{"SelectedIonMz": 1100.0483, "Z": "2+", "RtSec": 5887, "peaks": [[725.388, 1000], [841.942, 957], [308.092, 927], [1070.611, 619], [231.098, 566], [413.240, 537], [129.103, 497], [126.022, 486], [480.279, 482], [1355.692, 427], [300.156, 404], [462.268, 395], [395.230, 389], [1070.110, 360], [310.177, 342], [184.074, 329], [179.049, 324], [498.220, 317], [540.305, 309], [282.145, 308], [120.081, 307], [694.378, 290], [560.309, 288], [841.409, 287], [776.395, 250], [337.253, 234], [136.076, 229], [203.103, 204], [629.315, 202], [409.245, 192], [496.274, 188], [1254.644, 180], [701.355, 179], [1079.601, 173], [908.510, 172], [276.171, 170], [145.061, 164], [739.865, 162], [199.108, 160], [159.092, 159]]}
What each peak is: 310.177 is y2; 409.245 is y3; 694.378 is y6; 908.510 is y8; 1254.644 is y11; 1355.692 is y12; 231.098 is b2; 129.103 is y1-H2O; 498.220 is b5-NH3; 203.103 is a2; 136.076 is immonium Y
Proposed sequence: TELNGDTITNTMTLGDIVYK (probable, 90%)
Modified residues: none
Calculated monoisotopic mass: 2198.0777 Da
Intensity explained: 24%
Cleavages seen: 7 of 19
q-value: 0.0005
Source protein: Fatty acid-binding protein, liver (Fabp1, P12710)

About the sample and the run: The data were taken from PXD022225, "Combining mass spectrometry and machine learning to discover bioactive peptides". Organism of origin: Mus musculus. Recorded for this sample: material: liver; strain: C57BL/KS; genotype: Lepr db/+; health: lean control; time: age 15 weeks. Proteolytic digestion was not part of the sample preparation. Frag. method: HCD.